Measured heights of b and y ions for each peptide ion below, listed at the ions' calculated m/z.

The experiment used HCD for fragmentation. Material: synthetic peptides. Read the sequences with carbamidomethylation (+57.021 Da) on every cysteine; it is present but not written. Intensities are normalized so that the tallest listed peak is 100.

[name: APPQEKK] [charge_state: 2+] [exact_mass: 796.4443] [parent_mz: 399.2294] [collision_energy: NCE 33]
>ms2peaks
mz=147.113 int=37 "y1"
mz=169.097 int=30 "b2"
mz=275.208 int=14 "y2"
mz=315.184 int=14 "y5++"
mz=363.711 int=51 "y6++"
mz=404.250 int=13 "y3"
mz=629.362 int=100 "y5"
mz=726.414 int=11 "y6"
END

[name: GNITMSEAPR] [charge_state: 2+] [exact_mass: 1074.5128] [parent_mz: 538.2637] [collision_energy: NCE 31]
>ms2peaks
mz=172.072 int=39 "b2"
mz=175.119 int=8 "y1"
mz=272.172 int=9 "y2"
mz=285.156 int=8 "b3"
mz=343.209 int=16 "y3"
mz=386.203 int=7 "b4"
mz=472.251 int=10 "y4"
mz=559.283 int=48 "y5"
mz=690.324 int=64 "y6"
mz=791.372 int=100 "y7"
mz=904.456 int=12 "y8"
END

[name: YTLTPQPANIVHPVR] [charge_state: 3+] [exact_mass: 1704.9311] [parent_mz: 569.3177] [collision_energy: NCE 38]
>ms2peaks
mz=175.119 int=12 "y1"
mz=254.653 int=3 "y4++"
mz=265.118 int=19 "b2"
mz=274.187 int=1 "y2"
mz=371.240 int=34 "y3"
mz=417.751 int=2 "y7++"
mz=453.269 int=3 "y8++"
mz=479.250 int=5 "b4"
mz=501.796 int=19 "y9++"
mz=508.299 int=30 "y4"
mz=607.367 int=26 "y5"
mz=614.352 int=2 "y11++"
mz=704.361 int=1 "b6"
mz=720.452 int=8 "y6"
mz=834.494 int=15 "y7"
mz=905.532 int=13 "y8"
mz=1002.584 int=100 "y9"
mz=1130.643 int=5 "y10"
mz=1227.696 int=6 "y11"
END

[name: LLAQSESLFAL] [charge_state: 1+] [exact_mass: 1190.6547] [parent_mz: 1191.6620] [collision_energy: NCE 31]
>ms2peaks
mz=227.175 int=100 "b2"
mz=298.213 int=54 "b3"
mz=426.271 int=77 "b4"
mz=513.303 int=37 "b5"
mz=642.346 int=31 "b6"
mz=729.378 int=73 "b7"
mz=842.462 int=37 "b8"
mz=989.530 int=22 "b9"
END

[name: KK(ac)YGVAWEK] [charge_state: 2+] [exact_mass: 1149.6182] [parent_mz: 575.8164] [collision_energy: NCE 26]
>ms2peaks
mz=147.113 int=53 "y1"
mz=276.155 int=36 "y2"
mz=299.208 int=42 "b2"
mz=533.272 int=10 "y4"
mz=618.361 int=10 "b5"
mz=852.425 int=100 "y7"
mz=875.477 int=37 "b7"
mz=1004.520 int=39 "b8"
mz=1022.531 int=87 "y8"
END

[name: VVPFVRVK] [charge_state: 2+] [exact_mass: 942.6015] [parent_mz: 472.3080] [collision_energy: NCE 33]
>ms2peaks
mz=147.113 int=5 "y1"
mz=199.144 int=10 "b2"
mz=246.181 int=1 "y2"
mz=373.240 int=100 "y6++"
mz=402.282 int=3 "y3"
mz=422.774 int=2 "y7++"
mz=501.351 int=24 "y4"
mz=648.419 int=38 "y5"
mz=745.472 int=78 "y6"
END

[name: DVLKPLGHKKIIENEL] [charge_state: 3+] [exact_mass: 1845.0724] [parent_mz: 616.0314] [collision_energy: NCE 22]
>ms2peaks
mz=132.102 int=36 "y1"
mz=215.103 int=36 "b2"
mz=261.145 int=29 "y2"
mz=328.187 int=14 "b3"
mz=375.187 int=14 "y3"
mz=430.753 int=14 "b8++"
mz=493.798 int=7 "y8++"
mz=494.801 int=21 "b9++"
mz=504.230 int=7 "y4"
mz=558.848 int=14 "b10++"
mz=671.932 int=36 "b12++"
mz=695.906 int=50 "y12++"
mz=736.453 int=64 "b13++"
mz=759.954 int=21 "y13++"
mz=793.475 int=71 "b14++"
mz=816.496 int=79 "y14++"
mz=857.996 int=100 "b15++"
mz=858.493 int=100 "y7"
mz=986.588 int=7 "y8"
END

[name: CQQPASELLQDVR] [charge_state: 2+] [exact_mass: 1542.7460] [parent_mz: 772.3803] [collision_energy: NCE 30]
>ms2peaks
mz=175.119 int=11 "y1"
mz=274.187 int=20 "y2"
mz=289.096 int=38 "b2"
mz=389.214 int=2 "y3"
mz=417.155 int=36 "b3"
mz=517.273 int=7 "y4"
mz=564.306 int=6 "y10++"
mz=630.357 int=4 "y5"
mz=743.441 int=7 "y6"
mz=872.484 int=9 "y7"
mz=959.516 int=10 "y8"
mz=1030.553 int=8 "y9"
mz=1127.605 int=100 "y10"
mz=1255.664 int=13 "y11"
END

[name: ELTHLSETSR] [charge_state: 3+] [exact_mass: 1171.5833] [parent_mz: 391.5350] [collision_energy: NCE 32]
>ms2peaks
mz=175.119 int=35 "y1"
mz=182.103 int=4 "y3++"
mz=262.151 int=55 "y2"
mz=363.199 int=100 "y3"
mz=415.212 int=27 "y7++"
mz=456.227 int=4 "b8++"
mz=465.736 int=10 "y8++"
mz=492.241 int=36 "y4"
mz=522.278 int=1 "y9++"
mz=579.273 int=52 "y5"
mz=692.357 int=52 "y6"
mz=829.416 int=2 "y7"
END